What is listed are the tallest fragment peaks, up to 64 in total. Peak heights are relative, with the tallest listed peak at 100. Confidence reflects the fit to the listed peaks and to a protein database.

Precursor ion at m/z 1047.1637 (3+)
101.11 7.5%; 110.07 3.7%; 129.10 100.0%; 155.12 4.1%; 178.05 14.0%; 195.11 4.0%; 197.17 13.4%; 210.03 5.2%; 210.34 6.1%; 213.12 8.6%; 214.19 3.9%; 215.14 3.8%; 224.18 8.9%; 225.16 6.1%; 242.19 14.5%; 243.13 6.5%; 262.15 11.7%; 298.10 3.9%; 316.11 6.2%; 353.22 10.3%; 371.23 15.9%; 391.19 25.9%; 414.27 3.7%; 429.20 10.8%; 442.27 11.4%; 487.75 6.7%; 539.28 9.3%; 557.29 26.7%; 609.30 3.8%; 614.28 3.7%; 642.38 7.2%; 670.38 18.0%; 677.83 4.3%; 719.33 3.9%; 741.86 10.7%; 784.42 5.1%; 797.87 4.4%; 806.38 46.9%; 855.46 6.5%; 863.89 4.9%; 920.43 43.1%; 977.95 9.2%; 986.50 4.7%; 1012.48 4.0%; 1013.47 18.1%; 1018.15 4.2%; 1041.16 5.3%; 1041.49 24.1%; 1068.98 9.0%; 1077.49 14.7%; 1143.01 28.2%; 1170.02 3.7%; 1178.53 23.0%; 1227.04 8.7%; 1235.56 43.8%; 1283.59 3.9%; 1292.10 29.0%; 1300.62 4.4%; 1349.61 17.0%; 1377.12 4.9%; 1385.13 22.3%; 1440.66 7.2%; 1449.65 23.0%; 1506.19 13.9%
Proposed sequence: KLEADINAMQADLDEQHNEVRQAEERS
Match probability: 0.99
Mods: none
Molecular formula: C127H207N41O50S
Theoretical neutral mass: 3138.4636 Da
Explained intensity: 81%
Bond coverage: 21 of 26
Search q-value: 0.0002
Observed mass: 3138.469 Da
Annotation:
101.11 7.5% (a1); 110.07 3.7% (immonium H); 129.10 100.0% (unassigned); 155.12 4.1% (unassigned); 178.05 14.0% (unassigned); 195.11 4.0% (unassigned); 197.17 13.4% (unassigned); 210.03 5.2% (unassigned); 210.34 6.1% (unassigned); 213.12 8.6% (b4-NH3²⁺); 214.19 3.9% (a2); 215.14 3.8% (internal-LE-CO); 224.18 8.9% (b2-H2O); 225.16 6.1% (b2-NH3); 242.19 14.5% (b2); 243.13 6.5% (internal-LE); 262.15 11.7% (y2); 298.10 3.9% (internal-EAD-H2O); 316.11 6.2% (internal-EAD); 353.22 10.3% (b3-H2O); 371.23 15.9% (b3); 391.19 25.9% (y3); 414.27 3.7% (a4); 429.20 10.8% (internal-LEAD); 442.27 11.4% (b4); 487.75 6.7% (y8²⁺); 539.28 9.3% (b5-H2O); 557.29 26.7% (b5); 609.30 3.8% (y10²⁺); 614.28 3.7% (unassigned); 642.38 7.2% (a6); 670.38 18.0% (b6); 677.83 4.3% (y11²⁺); 719.33 3.9% (y6); 741.86 10.7% (y12²⁺); 784.42 5.1% (b7); 797.87 4.4% (y13-NH3²⁺); 806.38 46.9% (y13²⁺); 855.46 6.5% (b8); 863.89 4.9% (y14²⁺); 920.43 43.1% (y15²⁺); 977.95 9.2% (y16²⁺); 986.50 4.7% (b9); 1012.48 4.0% (unassigned); 1013.47 18.1% (y17²⁺); 1018.15 4.2% (unassigned); 1041.16 5.3% (p-H2O³⁺); 1041.49 24.1% (p-NH3³⁺); 1068.98 9.0% (y18-NH3²⁺); 1077.49 14.7% (y18²⁺); 1143.01 28.2% (y19²⁺); 1170.02 3.7% (y20-NH3²⁺); 1178.53 23.0% (y20²⁺); 1227.04 8.7% (y21-NH3²⁺); 1235.56 43.8% (y21²⁺); 1283.59 3.9% (b12-NH3); 1292.10 29.0% (y22²⁺); 1300.62 4.4% (b12); 1349.61 17.0% (y23²⁺); 1377.12 4.9% (unassigned); 1385.13 22.3% (y24²⁺); 1440.66 7.2% (y25-H2O²⁺); 1449.65 23.0% (y25²⁺); 1506.19 13.9% (y26²⁺)

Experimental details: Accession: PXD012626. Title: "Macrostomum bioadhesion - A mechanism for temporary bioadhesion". The sample was prepared from Macrostomum lignano. Sample details: strain: DV1; material: tail tissue; extract: deglycosylated. Digestion protease: Lys-N. The peptide ions were fragmented by HCD; the mass spectrometer was Q Exactive.